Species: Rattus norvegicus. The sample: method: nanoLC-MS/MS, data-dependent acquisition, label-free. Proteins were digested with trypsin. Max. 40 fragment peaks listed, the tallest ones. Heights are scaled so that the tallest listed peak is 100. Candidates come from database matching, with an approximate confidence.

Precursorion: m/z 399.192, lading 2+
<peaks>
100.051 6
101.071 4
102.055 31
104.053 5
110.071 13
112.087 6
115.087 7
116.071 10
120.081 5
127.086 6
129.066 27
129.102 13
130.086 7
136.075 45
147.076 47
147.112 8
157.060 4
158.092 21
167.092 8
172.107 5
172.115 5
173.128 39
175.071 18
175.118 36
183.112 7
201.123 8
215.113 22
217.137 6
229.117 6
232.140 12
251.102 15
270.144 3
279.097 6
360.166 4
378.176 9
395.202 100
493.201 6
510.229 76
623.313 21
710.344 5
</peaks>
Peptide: SSIDYGR
Match confidence: almost certain
PTMs: none | Molecular formula: C33H52N10O13 | Intensity explained: 75% | Backbone bonds with an ion: 6 of 6 | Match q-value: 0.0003 | Protein match: Inter alpha-trypsin inhibitor, heavy chain 4 (Itih4, F7EYF5) | Position in protein: 687-693 | Species: Rattus norvegicus | Neutral mass: 796.369 Da | Peptide ends: one end was not made by the enzyme
Peaks accounted for: {"175.12": "y1", "232.14": "y2", "395.20": "y3", "510.23": "y4", "623.31": "y5", "710.34": "y6", "175.07": "b2", "158.09": "y1-NH3", "215.11": "y2-NH3", "378.18": "y3-NH3", "493.20": "y4-NH3", "157.06": "b2-H2O", "270.14": "b3-H2O", "147.08": "a2", "173.13": "SI-CO internal", "183.11": "SI-H2O internal", "201.12": "SI internal", "229.12": "ID internal", "251.10": "DY-CO internal", "279.10": "DY internal", "112.09": "immonium R-NH3", "136.08": "immonium Y"}